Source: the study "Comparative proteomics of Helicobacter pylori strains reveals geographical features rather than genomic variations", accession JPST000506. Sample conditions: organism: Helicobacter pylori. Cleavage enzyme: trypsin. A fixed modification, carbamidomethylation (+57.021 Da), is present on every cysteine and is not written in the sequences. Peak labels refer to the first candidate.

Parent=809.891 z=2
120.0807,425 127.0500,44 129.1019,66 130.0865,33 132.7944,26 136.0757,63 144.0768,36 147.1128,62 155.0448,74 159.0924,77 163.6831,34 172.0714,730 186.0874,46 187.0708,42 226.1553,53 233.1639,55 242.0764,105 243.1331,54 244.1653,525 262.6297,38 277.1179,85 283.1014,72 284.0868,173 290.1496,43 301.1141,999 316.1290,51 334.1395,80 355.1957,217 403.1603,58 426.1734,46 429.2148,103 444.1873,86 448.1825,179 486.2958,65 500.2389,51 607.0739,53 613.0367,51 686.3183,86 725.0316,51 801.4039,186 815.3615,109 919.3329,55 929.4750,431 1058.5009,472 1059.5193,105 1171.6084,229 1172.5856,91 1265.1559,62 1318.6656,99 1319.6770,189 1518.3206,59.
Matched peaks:
Imm-F	120.0807
y_1-H2O	129.1019
y_1-NH3	130.0865
a_2	144.0768
y_1	147.1128
b_2-NH3	155.0448
Imm-W	159.0924
b_2	172.0714
int GE	187.0708
y_2-H2O	226.1553
int IE	243.1331
y_2	244.1653
int EF	277.1179
b_3-H2O	283.1014
b_3-NH3	284.0868
b_3	301.1141
int WE	316.1290
int GEF	334.1395
y_3-H2O	355.1957
int WEL	429.2148
int EGAW	444.1873
b_4	448.1825
y_4	486.2958
y_8	929.4750
y_10	1171.6084
y_11	1318.6656
Peptide: NGEFIEGAWELEPK
Chance of being right: 99%
Formula: C74H107N17O24; Monoisotopic mass: 1617.7675 Da; Matched intensity: 70%; From protein: DNA polymerase III subunit alpha (dnaE, P56157); Protein positions: 501-514; Taxon: Helicobacter pylori